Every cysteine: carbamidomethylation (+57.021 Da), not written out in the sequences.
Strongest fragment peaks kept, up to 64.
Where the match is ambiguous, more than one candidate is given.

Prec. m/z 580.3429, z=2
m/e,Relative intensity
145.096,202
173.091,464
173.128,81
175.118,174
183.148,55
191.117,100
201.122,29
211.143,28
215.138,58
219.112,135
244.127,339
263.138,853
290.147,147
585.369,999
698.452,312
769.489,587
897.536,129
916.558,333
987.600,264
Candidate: TAAFALPILSR
Est. probability: 99%
Competing matches: none in contention
Modifications: none
Theoretical neutral mass: 1158.6761 Da
Share of listed intensity explained: 80%
Cleavages seen: 6 of 10
Precursor neutral mass: 1158.671 Da
Annotated peaks:
- y_5, 585.369
- y_7, 769.489
- b_2, 173.091
- b_3, 244.127
- y_8, 916.558
- y_6, 698.452
- y_9, 987.600
- a_2, 145.096
- y_1, 175.118
- internal AAF, 290.147
- internal AF, 219.112
- internal AF-CO, 191.117
- internal LS-CO, 173.128
- internal LP-CO, 183.148
- internal LS, 201.122
- internal LP, 211.143

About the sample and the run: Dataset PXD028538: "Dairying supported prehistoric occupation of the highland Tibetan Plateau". enzyme=trypsin. The instrument was Q Exactive.